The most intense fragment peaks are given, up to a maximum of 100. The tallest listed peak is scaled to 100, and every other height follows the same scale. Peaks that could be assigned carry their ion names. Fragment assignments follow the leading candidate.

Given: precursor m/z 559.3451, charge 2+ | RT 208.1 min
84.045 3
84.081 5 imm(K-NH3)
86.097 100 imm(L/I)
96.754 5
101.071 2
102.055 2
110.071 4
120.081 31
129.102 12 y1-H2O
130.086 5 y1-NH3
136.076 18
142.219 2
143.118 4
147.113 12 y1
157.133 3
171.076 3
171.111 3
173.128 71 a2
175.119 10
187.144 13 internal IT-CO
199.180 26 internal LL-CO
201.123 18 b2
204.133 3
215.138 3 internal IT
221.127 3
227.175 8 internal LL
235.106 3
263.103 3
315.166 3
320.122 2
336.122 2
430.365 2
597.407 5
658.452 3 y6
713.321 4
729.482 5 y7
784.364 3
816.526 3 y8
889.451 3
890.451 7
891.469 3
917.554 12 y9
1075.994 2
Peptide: SITSATALLIK - 99%
Modified residues: none
Precursor mass error: +0.2 ppm
Share of listed intensity explained: 69%
Bond coverage: 5 of 10
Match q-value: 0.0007
From protein: FERM domain-containing protein (TRIADDRAFT_19795, B3RHY4)
Residues: 2243-2253

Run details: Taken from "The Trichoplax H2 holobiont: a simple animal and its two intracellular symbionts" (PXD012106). The sample derives from Trichoplax sp. H2. Sample conditions: material: whole animals. Proteins were digested with trypsin. How were the spectra acquired? On Q Exactive, using HCD.